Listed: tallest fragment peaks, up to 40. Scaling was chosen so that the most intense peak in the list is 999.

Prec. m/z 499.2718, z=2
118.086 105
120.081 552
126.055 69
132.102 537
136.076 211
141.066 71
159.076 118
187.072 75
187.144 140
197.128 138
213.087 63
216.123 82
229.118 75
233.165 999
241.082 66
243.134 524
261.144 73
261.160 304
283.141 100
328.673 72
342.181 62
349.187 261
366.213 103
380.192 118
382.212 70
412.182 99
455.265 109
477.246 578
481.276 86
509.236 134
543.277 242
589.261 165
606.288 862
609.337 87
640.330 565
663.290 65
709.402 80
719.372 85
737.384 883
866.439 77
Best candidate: FLPPPGQEL (confidence 99%)
Chemical formula: C48H72N10O13
Error: +1.0 ppm
Intensity explained: 69%
Source protein: Selenoprotein N (SELENON, Q9NZV5)
Residues the ladder does not order: F1-L2, P5-G6
Explained peaks: {"233.165": "a2", "606.288": "internal PPPGQE", "477.246": "internal PPPGQ", "640.330": "y6", "120.081": "F immonium", "132.102": "y1", "243.134": "y2-H2O", "261.160": "b2", "349.187": "internal PPPG", "543.277": "y5", "509.236": "internal PPGQE", "380.192": "internal PPGQ", "455.265": "b4", "283.141": "internal PGQ", "412.182": "internal PGQE", "609.337": "b6", "719.372": "y7-H2O", "866.439": "b8", "261.144": "y2"}

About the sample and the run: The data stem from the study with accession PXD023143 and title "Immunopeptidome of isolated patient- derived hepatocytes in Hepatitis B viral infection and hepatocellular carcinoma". The biological material was derived from Homo sapiens. Conditions of this sample: extract: HLA-I bound peptides (immunoprecipitation). Peptides analyzed as is, no protease digest. Instrument and fragmentation method: Orbitrap Fusion Lumos, HCD.